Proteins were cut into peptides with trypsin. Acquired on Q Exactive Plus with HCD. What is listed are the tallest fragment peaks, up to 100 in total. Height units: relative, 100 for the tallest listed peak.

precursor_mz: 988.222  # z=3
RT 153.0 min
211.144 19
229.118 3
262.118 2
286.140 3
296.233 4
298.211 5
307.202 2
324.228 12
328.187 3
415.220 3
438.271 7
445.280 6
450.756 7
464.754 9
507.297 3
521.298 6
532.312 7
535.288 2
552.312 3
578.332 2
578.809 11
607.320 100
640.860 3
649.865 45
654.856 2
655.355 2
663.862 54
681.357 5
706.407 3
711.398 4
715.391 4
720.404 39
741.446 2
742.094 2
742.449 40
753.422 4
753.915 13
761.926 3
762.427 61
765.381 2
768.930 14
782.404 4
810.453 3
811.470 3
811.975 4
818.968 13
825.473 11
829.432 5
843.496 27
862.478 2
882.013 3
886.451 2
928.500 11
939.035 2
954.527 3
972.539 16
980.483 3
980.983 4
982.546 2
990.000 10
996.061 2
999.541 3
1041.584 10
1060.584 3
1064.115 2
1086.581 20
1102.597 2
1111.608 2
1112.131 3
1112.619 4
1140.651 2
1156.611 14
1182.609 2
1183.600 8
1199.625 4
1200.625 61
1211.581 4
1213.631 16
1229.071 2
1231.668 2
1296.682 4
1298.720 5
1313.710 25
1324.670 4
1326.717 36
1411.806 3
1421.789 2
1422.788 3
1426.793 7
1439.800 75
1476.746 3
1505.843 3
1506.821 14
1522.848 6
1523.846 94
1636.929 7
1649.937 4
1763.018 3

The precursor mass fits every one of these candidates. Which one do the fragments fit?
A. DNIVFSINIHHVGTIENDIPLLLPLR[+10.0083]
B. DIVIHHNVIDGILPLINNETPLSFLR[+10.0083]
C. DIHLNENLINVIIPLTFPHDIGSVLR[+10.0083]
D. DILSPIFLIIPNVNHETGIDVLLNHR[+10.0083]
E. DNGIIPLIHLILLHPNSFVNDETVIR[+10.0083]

Option: B; peptide: DIVIHHNVIDGILPLINNETPLSFLR[+10.0083]. b and y ions matched: 1 for A, 40 for B, 3 for C, 1 for D and 2 for E.

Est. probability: 99%
Ions assigned:
298.211: y2 +LR[+10.0083]
445.280: y3 +F
532.312: y4 +S
742.449: y6 +PL
843.496: y7 +T
972.539: y8 +E
1086.581: y9 +N
1200.625: y10 +N
1313.710: y11 +I
1426.793: y12 +L
1523.846: y13 +P
762.427: y13^2
1636.929: y14 +L
818.968: y14^2
229.118: b2 +DI
328.187: b3 +V
578.332: b5 +IH
715.391: b6 +H
829.432: b7 +N
415.220: b7^2
928.500: b8 +V
464.754: b8^2
1041.584: b9 +I
521.298: b9^2
1156.611: b10 +D
578.809: b10^2
1213.631: b11 +G
607.320: b11^2
1326.717: b12 +I
663.862: b12^2
1439.800: b13 +L
720.404: b13^2
768.930: b14^2 +P
1649.937: b15 +L
825.473: b15^2
1763.018: b16 +I
882.013: b16^2
939.035: b17^2 +N
996.061: b18^2 +N
1060.584: b19^2 +E
954.527: y8-18
1182.609: y10-18
1183.600: y10-17
1296.682: y11-17
1505.843: y13-18
1506.821: y13-17
753.422: y13-18^2
753.915: y13-17^2
810.453: y14-17^2
654.856: b12-18^2
655.355: b12-17^2
1421.789: b13-18
711.398: b13-18^2
1102.597: b20-17^2
1298.720: a12
1411.806: a13
982.546: precursor-17^3
211.144: int LP
286.140: int IDG
324.228: int ILP
438.271: int PLIN
552.312: int PLINN
681.357: int PLINNE
1422.788: b13-18 13C